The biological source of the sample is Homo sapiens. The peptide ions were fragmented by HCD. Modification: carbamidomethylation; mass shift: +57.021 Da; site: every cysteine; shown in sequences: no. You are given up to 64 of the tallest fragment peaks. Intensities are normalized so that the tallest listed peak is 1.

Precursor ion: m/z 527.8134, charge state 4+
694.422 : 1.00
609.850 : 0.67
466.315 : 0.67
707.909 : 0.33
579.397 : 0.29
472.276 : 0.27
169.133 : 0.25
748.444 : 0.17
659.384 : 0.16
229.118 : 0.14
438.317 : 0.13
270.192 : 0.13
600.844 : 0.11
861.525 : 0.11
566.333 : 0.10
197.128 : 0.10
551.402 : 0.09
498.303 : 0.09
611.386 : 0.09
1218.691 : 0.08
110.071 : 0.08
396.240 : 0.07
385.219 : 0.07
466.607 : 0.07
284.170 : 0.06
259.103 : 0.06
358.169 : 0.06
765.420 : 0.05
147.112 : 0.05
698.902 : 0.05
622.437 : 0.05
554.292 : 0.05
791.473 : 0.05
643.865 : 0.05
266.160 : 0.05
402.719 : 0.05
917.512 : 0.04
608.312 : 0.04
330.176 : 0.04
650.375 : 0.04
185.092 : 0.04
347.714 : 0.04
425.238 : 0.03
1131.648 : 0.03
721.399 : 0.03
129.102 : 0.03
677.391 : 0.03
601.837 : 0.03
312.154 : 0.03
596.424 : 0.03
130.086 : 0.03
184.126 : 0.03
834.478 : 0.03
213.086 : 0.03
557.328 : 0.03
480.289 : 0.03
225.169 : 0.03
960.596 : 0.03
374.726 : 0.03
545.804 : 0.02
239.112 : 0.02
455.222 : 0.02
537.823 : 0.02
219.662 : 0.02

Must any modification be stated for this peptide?
No modifications to list.

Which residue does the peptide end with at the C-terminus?
The residue is lysine (K).

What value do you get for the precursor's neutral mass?
The neutral mass is 2107.224 Da, from (m/z − 1.00728) × 4.

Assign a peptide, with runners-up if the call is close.
RLPVLDPVSGNVLHILTHK - secure, 99%

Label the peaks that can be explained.
694.422 [b6] | 609.850 [y11++] | 466.315 [b4] | 707.909 [y13++] | 579.397 [b5] | 472.276 [y13+++] | 169.133 [internal PV-CO] | 748.444 [y6] | 659.384 [y12++] | 229.118 [internal LD] | 438.317 [a4] | 270.192 [b2] | 600.844 [y11-H2O++] | 861.525 [y7] | 566.333 [y10++] | 197.128 [internal PV] | 551.402 [a5] | 498.303 [y4] | 611.386 [y5] | 1218.691 [y11] | 110.071 [Imm-H] | 396.240 [b7++] | 385.219 [y3] | 284.170 [y2] | 259.103 [internal SGN] | 358.169 [internal VSGN] | 765.420 [y14++] | 147.112 [y1] | 698.902 [y13-H2O++] | 554.292 [internal PVSGNV] | 791.473 [b7] | 266.160 [y2-H2O] | 650.375 [y12-H2O++] | 185.092 [internal DP-CO] | 347.714 [b6++] | 425.238 [internal PVLD] | 129.102 [y1-H2O] | 677.391 [b6-NH3] | 312.154 [internal DPV] | 130.086 [y1-NH3] | 184.126 [b3++] | 213.086 [internal DP] | 557.328 [y10-H2O++] | 480.289 [y4-H2O] | 960.596 [y8] | 374.726 [y6++] | 239.112 [internal TH] | 455.222 [internal PVSGN] | 537.823 [y9++]

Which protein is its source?
5'-AMP-activated protein kinase subunit gamma-3 (PRKAG3, Q9UGI9), residues 307 to 325.